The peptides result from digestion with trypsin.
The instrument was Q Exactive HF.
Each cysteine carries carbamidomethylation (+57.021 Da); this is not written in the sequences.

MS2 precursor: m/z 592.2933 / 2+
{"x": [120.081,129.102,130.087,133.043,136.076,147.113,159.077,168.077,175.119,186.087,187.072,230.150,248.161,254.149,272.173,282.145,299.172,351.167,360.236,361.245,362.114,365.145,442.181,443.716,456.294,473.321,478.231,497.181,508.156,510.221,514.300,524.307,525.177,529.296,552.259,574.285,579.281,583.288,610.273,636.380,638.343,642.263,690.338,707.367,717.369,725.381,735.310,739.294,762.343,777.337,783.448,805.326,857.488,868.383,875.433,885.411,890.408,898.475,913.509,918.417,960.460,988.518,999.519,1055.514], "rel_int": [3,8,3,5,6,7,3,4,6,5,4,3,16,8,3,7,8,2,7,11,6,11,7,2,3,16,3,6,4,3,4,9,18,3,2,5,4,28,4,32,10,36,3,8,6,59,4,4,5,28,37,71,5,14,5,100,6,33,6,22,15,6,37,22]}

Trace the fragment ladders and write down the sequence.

The precursor ion (m/z 592.2933, charge 2+) has a neutral mass of 1182.572 Da.

The y ladder begins at 19.018 (water plus a proton) and is read from the C-terminus:
y1 147.113: +128.095 = K
y2 248.161: +101.048 = T
y3 361.245: +113.084 = L/I
y4 524.307: +163.062 = Y
y5 638.343: +114.036 = N
y6 725.381: +87.038 = S
y7 885.411: +160.030 = C(+57.02)
y9 1055.514: +170.103 = possibly A + V, or G + L/I
Going from the last y ion to the whole peptide (MH+): 128.07 = Q

The b series is read from the N-terminus and starts from a proton (1.007):
b2 186.087: +185.080 = possibly A + N, or G + Q
b3 299.172: +113.085 = L/I

Between the cleavages of b 186.087 and y 1055.514, by the precursor mass: 57.01 = G

The peptide comes out as QGICSNYLTK, calculated mass 1182.570 Da. Caveat: nothing in these steps tells L from I.

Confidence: 99%
Annotation: 147.113 y1, 248.161 y2, 361.245 y3, 524.307 y4, 638.343 y5, 725.381 y6, 885.411 y7, 1055.514 y9, 186.087 b2, 299.172 b3, 129.102 y1-H2O, 130.087 y1-NH3, 230.150 y2-H2O, 707.367 y6-H2O, 868.383 y7-NH3, 168.077 b2-H2O, 282.145 b3-NH3, 442.181 b4-NH3, 642.263 b6-H2O, 805.326 b7-H2O, 918.417 b8-H2O, 583.288 precursor-H2O++, 362.114 internal CSN, 365.145 internal SNY, 478.231 internal SNYL, 525.177 internal CSNY, 133.043 Imm-C(cam), 136.076 Imm-Y